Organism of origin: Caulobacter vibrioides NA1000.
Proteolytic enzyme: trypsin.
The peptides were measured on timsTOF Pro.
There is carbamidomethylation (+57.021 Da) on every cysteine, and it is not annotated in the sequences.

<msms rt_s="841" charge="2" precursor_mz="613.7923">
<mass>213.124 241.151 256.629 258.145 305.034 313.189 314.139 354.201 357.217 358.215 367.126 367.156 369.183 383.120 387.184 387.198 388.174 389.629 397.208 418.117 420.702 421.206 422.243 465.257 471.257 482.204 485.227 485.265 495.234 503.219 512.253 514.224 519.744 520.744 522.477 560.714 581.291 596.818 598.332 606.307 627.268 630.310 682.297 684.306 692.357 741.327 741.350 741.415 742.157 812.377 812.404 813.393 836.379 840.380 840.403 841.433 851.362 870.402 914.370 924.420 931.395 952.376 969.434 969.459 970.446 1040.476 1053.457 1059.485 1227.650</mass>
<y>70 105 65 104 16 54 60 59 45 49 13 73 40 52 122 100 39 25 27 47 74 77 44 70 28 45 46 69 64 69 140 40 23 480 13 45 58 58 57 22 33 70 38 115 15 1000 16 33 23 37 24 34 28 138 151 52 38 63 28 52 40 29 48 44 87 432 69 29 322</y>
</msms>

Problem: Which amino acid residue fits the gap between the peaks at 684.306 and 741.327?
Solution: For a gap of 57.021, the match is glycine (G), with residue mass 57.021.

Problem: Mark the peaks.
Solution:
- 512.253: y4
- 684.306: y6
- 741.327: y7
- 840.403: y8
- 420.702: y8++
- 969.434: y9
- 485.227: y9++
- 1040.476: y10
- 520.744: y10++
- 258.145: b3
- 387.184: b4
- 495.234: y4-NH3
- 369.183: b4-H2O
- 421.206: y8++ isotope

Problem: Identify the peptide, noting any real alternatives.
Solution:
* SVAEVGGDHAER, 99%

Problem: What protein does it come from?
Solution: Alpha-glucosidase (CCNA_02368, A0A0H3CAH1), residues 281 to 292.

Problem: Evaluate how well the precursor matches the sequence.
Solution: By calculation the m/z is 613.7916, which means an error of +1.1 ppm.

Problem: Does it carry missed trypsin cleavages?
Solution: It has none.